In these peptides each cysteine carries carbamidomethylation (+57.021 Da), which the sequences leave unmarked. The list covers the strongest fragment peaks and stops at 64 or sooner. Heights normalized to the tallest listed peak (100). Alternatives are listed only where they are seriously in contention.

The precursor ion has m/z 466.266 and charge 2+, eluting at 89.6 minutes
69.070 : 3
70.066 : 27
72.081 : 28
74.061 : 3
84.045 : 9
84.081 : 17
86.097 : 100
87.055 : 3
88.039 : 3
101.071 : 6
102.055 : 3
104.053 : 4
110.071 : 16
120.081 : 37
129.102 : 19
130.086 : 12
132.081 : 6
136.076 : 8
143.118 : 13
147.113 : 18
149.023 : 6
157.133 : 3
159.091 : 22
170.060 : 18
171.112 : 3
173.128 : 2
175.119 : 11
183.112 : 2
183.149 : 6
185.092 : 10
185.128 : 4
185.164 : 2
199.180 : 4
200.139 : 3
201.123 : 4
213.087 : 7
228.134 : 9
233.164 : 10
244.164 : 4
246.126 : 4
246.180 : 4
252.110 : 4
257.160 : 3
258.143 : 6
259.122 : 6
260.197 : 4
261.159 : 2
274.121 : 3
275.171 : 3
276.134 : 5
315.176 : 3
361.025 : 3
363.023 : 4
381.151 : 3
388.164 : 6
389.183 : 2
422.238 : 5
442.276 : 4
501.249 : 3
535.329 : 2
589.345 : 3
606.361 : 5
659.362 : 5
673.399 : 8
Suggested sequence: DPIALFQK [confident]
Theoretical neutral mass: 930.5175 Da | Bond coverage: 6 of 7 | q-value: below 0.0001 | Observed mass: 930.517 Da | Order not shown by the fragments: D1-P2
What each peak is: 70.066 imm. P | 84.045 imm. Q-NH3 | 84.081 imm. K-NH3 | 86.097 imm. L/I | 88.039 a1 | 101.071 imm. Q | 120.081 imm. F | 129.102 y1-H2O | 130.086 y1-NH3 | 147.113 y1 | 157.133 IA-CO internal | 185.092 a2 | 185.128 IA internal | 213.087 b2 | 233.164 LF-CO internal | 257.160 y2-H2O | 258.143 y2-NH3 | 261.159 LF internal | 275.171 y2 | 276.134 FQ internal | 422.238 y3 | 535.329 y4 | 606.361 y5

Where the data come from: Sample origin: Schistosoma mansoni. Conditions of this sample: material: male head; time: adult, 45 days after mouse infection; sex: male. enzyme=trypsin.